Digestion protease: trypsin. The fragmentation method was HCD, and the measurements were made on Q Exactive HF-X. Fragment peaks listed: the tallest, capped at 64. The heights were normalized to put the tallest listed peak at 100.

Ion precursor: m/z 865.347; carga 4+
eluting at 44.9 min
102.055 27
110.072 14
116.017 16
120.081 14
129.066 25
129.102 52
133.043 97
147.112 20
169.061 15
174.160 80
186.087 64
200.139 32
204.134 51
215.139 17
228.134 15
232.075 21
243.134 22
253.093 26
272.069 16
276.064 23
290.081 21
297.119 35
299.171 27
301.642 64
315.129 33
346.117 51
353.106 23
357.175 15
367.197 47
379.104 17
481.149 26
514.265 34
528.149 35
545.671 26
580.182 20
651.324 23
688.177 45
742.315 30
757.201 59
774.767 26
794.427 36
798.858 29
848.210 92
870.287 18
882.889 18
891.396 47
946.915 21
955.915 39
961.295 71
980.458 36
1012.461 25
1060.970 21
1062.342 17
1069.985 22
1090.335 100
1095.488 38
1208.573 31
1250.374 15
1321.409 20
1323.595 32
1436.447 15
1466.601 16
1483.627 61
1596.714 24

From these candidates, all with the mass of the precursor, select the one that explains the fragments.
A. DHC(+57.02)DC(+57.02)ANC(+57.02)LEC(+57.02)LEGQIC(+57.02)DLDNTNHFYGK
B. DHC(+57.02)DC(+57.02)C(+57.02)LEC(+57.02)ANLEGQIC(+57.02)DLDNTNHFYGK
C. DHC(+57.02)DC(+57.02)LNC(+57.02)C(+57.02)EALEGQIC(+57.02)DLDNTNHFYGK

B, which is DHC(+57.02)DC(+57.02)C(+57.02)LEC(+57.02)ANLEGQIC(+57.02)DLDNTNHFYGK. The matched b and y ions number 20 for A, 27 for B and 20 for C.

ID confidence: 0.99
Fragment annotation:
m/z 1090.335: b8
m/z 133.043: immonium C(cam)
m/z 848.210: b6
m/z 961.295: b7
m/z 186.087: int AN
m/z 1483.627: y12
m/z 129.102: y1-H2O
m/z 346.117: int C(+57.02)AN
m/z 204.134: y2
m/z 367.197: y3
m/z 891.396: y15^2
m/z 688.177: b5
m/z 955.915: y16^2
m/z 1095.488: y9
m/z 980.458: y8
m/z 528.149: b4
m/z 297.119: int EGQ-H2O
m/z 514.265: y4
m/z 315.129: int EGQ
m/z 1323.595: y11
m/z 200.139: int NL-CO
m/z 1208.573: y10
m/z 742.315: y12^2
m/z 798.858: y13^2
m/z 102.055: immonium E
m/z 299.171: int ANL
m/z 253.093: b2
m/z 545.671: b8^2
m/z 481.149: b7^2
m/z 774.767: b12^2
m/z 1012.461: y17^2
m/z 1596.714: y13
m/z 276.064: int C(+57.02)D
m/z 651.324: y5
m/z 243.134: int LE
m/z 290.081: int EC(+57.02)
m/z 232.075: int C(+57.02)A
m/z 1060.970: y18-NH3^2
m/z 946.915: y16-H2O^2
m/z 1321.409: b10
m/z 147.112: y1
m/z 882.889: y15-NH3^2
m/z 1062.342: a8
m/z 215.139: int LE-CO
m/z 1466.601: y12-NH3
m/z 272.069: int EC(+57.02)-H2O
m/z 228.134: int NL
m/z 357.175: int NLE
m/z 1250.374: b9
m/z 110.072: immonium H
m/z 120.081: immonium F